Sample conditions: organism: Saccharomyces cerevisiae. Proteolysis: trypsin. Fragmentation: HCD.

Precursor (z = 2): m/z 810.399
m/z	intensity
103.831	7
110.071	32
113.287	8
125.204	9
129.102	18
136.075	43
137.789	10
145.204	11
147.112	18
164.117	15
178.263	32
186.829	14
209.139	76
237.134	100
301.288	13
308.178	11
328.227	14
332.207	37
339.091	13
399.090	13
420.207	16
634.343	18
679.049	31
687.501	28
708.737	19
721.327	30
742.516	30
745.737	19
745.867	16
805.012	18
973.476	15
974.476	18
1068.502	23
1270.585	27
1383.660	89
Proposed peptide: HVLSDTGFETLTGDK
Assignment confidence: 0.90
Next best: none in contention
Elemental formula: C70H110N18O26 | Calculated mass: 1618.7839 Da | Backbone bonds with an ion: 6 of 14 | Cleavage: one end was not made by the enzyme | Order not shown by the fragments: H1-V2, S4-D5, T6-E9, T10-L11, T12-D14
Assignments: [(110.071, "imm(H)"), (129.102, "y1-H2O"), (147.112, "y1"), (209.139, "a2"), (237.134, "b2"), (332.207, "b3-H2O"), (420.207, "y4"), (634.343, "y6"), (1068.502, "y10"), (1270.585, "y12"), (1383.660, "y13")]